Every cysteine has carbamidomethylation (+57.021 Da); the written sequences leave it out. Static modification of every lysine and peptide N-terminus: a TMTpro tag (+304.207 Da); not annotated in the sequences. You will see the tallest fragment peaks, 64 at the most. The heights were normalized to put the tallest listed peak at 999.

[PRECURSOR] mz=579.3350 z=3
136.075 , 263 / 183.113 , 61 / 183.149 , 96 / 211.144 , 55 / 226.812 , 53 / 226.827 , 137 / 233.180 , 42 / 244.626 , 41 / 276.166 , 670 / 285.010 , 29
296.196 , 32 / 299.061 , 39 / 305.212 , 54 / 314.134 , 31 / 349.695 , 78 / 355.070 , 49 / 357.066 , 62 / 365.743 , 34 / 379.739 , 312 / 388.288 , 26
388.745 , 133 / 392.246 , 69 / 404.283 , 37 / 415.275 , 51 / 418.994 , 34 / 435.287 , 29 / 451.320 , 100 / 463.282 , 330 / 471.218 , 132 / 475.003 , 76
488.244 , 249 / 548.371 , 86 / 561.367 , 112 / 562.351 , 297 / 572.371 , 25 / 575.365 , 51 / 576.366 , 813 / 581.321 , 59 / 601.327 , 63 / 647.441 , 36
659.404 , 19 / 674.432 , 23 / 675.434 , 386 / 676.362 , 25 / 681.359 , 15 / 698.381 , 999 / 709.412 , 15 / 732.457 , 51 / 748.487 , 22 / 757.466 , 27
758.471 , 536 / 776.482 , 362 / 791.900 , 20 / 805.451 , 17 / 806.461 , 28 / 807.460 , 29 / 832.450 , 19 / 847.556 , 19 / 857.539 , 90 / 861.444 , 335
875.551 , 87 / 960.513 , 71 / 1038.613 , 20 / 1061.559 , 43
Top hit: SALVTVYPLPDTR (0.99)
Monoisotopic mass: 1734.9841 Da | Error: -0.5 ppm | Matched intensity: 74% | Backbone bonds with an ion: 10 of 12 | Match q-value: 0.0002 | Residues the ladder does not order: P10-D11, T12-R13
Explained peaks: y6 (698.38); b3 (576.37); y2 (276.17); b5-H2O (758.47); b4 (675.43); b5 (776.48); y7 (861.44); b2 (463.28); immonium Y (136.08); y4 (488.24); y4-NH3 (471.22); internal-PL-CO (183.15); b6-H2O (857.54); b6 (875.55); a3 (548.37); y6++ (349.70); y8 (960.51); b1 (392.25); y5 (601.33); internal-PL (211.14); whole tag (305.21); y9 (1061.56); y4++ (244.63); a4 (647.44); internal-PDT (314.13); a2 (435.29); a5 (748.49); b7 (1038.61); a6 (847.56); y6-NH3 (681.36)

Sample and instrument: Enzymatic digestion was performed using trypsin. The mass spectrometer used for acquisition was Orbitrap Fusion Lumos.